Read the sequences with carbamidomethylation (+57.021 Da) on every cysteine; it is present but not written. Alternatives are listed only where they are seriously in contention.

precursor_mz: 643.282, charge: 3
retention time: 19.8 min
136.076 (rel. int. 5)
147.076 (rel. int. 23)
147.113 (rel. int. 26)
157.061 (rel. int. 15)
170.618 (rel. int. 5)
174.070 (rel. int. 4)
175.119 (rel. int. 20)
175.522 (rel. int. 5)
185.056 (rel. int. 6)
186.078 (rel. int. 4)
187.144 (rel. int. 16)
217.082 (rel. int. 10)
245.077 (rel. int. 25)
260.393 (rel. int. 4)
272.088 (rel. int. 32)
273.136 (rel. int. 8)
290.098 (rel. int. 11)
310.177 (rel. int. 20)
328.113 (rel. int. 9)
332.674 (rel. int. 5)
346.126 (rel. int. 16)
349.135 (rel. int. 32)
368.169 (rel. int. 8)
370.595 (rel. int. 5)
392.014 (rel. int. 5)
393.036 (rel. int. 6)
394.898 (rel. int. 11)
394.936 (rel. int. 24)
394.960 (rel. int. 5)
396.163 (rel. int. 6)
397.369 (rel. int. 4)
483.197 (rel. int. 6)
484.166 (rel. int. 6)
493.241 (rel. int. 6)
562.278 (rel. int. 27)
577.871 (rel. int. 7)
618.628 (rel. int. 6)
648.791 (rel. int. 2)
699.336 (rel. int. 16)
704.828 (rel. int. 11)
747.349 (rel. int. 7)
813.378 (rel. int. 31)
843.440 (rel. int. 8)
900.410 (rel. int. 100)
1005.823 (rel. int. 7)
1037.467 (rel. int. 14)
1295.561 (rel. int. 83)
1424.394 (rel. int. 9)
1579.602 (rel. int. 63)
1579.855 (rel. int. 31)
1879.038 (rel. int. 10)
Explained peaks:
- 175.119: y1
- 562.278: y4
- 699.336: y5
- 813.378: y6
- 900.410: y7
- 1037.467: y8
- 1295.561: y11
- 704.828: y12²⁺
- 290.098: b3
- 157.061: b2-H2O
- 272.088: b3-H2O
- 147.076: a2
- 217.082: internal-DE-CO
- 245.077: internal-DE
- 328.113: internal-DET-H2O
- 346.126: internal-DET
- 396.163: internal-GSNH
Suggested sequence: SSDETIGSNHSNHCLNR - 0.99
Modifications: only the fixed ones | Elemental formula: C74H118N28O31S | Bonds covered: 9 of 16 | Neutral mass: 1926.824 Da | Residues whose order the peaks leave open: S1-D3, E4-T5, G7-N9, C14-N16

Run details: The sample comes from Schistosoma mansoni. Conditions of this sample: material: esophageal fragment; time: adult, 45 days after mouse infection. Proteins were proteolysed with trypsin.